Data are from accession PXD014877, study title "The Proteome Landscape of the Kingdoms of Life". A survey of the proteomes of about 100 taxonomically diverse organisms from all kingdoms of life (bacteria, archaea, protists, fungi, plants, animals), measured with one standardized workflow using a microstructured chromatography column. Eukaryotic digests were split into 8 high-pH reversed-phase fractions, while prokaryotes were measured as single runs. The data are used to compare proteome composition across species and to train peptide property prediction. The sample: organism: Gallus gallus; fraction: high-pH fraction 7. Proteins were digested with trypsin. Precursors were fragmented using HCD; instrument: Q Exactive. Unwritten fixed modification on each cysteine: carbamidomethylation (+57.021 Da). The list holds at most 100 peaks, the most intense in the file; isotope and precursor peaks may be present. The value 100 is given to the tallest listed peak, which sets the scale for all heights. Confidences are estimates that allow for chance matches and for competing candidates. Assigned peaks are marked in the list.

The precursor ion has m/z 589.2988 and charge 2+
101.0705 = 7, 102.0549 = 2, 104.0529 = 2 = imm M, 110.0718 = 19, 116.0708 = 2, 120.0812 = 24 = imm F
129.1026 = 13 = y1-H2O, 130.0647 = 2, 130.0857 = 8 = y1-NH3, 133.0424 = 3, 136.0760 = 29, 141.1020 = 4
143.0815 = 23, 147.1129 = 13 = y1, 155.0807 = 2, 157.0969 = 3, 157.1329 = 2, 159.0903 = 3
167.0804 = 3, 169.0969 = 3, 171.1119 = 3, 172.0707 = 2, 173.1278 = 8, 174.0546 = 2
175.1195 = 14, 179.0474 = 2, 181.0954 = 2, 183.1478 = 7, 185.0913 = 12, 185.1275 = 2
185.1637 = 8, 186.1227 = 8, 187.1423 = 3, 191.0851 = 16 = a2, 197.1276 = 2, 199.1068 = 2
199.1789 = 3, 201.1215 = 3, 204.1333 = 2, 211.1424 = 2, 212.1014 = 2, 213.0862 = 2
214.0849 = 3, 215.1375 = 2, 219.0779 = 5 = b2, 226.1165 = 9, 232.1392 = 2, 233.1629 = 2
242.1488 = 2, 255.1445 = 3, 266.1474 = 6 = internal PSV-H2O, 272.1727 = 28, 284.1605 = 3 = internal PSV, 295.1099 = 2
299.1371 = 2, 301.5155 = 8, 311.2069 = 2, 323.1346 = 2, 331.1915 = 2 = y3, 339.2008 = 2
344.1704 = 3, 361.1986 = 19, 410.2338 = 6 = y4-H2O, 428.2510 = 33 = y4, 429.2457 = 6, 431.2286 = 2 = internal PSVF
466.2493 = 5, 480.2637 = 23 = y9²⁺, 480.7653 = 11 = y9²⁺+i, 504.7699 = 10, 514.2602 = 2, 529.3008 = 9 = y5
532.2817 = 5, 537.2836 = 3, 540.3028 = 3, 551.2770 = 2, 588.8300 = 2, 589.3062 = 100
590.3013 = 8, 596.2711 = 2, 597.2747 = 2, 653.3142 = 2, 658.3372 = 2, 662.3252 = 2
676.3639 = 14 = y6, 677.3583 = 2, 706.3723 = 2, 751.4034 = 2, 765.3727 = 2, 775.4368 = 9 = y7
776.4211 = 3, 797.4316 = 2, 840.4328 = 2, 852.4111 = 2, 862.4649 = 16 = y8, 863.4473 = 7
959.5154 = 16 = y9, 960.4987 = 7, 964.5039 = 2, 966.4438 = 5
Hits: {"SMPSVFTPPSK": "secure, 99%"}
Modified residues: none
Mass error: -1.6 ppm
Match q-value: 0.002
From protein: Nucleoporin NUP53 (NUP35, A0A8V0Y885)
Position in protein: 263-273
Taxon: Gallus gallus
Measured neutral mass: 1176.583 Da
Peptide ends: one end was not made by the enzyme